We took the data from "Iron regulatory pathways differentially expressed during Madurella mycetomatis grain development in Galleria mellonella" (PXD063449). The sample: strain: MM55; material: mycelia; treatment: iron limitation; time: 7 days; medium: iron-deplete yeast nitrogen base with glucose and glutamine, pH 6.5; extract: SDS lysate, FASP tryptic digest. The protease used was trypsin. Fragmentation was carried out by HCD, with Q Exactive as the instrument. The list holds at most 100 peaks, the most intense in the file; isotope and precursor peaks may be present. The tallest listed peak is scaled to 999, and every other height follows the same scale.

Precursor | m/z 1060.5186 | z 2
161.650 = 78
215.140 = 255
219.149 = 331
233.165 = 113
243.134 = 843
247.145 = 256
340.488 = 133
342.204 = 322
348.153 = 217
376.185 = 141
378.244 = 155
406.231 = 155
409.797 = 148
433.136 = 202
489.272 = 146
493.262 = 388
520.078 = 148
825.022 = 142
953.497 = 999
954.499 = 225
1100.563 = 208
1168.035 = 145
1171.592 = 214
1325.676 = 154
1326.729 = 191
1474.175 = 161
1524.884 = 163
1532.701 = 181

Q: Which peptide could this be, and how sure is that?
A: IEVFVDDMAFPSYISSTAK
Estimated confidence: 99%

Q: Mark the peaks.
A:
953.50: y9
243.13: b2
493.26: y5
219.15: int VF-28
342.20: b3
247.15: int VF
215.14: a2
954.50: y9 iso1
348.15: int PSY
1171.59: y11
1100.56: y10
433.14: int DDMA
1532.70: y14
406.23: y4
489.27: b4
376.19: int EVF

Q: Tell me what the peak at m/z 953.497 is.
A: Identity of m/z 953.497: y9 - the last 9 residues (PSYISSTAK), charge 1+.

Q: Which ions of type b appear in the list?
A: b2, b3 and b4.

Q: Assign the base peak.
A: The identity of the m/z 953.497 peak is y9: the last 9 residues (PSYISSTAK), charge 1+.

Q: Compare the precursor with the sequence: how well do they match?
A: Compared with the calculated m/z (1060.5165), the error amounts to +2.0 ppm.